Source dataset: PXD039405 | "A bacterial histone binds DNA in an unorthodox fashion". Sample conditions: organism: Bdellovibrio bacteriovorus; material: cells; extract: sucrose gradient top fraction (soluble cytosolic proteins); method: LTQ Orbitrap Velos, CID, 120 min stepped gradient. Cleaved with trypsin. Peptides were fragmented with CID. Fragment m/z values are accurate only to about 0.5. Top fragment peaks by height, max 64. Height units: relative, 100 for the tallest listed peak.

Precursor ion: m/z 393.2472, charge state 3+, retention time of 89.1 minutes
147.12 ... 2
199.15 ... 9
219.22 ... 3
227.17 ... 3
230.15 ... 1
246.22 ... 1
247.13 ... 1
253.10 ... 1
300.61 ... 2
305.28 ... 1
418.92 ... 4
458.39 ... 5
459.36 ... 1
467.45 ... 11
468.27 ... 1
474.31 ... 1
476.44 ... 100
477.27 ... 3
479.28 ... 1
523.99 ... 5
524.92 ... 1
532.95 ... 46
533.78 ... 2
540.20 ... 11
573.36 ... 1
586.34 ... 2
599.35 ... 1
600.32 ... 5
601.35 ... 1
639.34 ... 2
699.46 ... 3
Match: LIDHIQLVVK
Match confidence: toss-up
Close rivals: LIDHLQLVVK (toss-up)
Precursor neutral mass: 1176.720 Da
Ion assignments, assuming the first: 199.15 is a2, 227.17 is b2, 418.92 is y7++, 458.39 is y4, 459.36 is y4 M+1, 476.44 is y8++, 523.99 is y9-H2O++, 532.95 is y9++, 586.34 is y5, 699.46 is y6